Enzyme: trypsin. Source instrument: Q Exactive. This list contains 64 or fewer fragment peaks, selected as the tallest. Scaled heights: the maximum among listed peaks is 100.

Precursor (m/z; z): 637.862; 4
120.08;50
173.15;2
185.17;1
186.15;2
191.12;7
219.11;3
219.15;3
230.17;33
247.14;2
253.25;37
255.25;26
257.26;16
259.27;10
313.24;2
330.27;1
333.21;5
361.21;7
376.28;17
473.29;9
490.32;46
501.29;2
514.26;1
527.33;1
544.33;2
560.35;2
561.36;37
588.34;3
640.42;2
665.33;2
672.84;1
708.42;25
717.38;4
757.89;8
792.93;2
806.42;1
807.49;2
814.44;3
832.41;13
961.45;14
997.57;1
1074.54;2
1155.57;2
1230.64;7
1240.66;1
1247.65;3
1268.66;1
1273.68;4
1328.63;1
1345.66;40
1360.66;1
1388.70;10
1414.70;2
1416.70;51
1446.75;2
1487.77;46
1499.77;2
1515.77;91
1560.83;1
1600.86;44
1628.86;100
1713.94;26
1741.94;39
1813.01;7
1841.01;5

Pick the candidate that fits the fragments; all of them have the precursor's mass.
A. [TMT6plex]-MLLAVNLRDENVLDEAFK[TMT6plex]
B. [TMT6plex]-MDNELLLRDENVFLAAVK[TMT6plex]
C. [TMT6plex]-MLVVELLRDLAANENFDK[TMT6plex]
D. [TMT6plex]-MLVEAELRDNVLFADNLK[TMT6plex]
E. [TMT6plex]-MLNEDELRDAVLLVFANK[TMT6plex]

Select E ([TMT6plex]-MLNEDELRDAVLLVFANK[TMT6plex]).

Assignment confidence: high
Annotated peaks: 1628.86 (b12); 1515.77 (b11); 1416.70 (b10); 120.08 (F immonium); 490.32 (y2); 1487.77 (a11); 1600.86 (a12); 1345.66 (b9); 1741.94 (b13); 561.36 (y3); 230.17 (tag ion); 1713.94 (a13); 708.42 (y4); 376.28 (y1); 961.45 (b6); 832.41 (b5); 1388.70 (a10); 473.29 (y2-17); 191.12 (int FA-28); 1230.64 (b8); 1813.01 (a14); 361.21 (b1); 1841.01 (b14); 333.21 (a1); 717.38 (b4); 219.11 (int FA); 588.34 (b3); 219.15 (int VF-28); 807.49 (y5); 1074.54 (b7); 544.33 (y3-17); 247.14 (int VF); 560.35 (a3); 806.42 (b12-17^2); 1328.63 (b9-17); 514.26 (int DELR)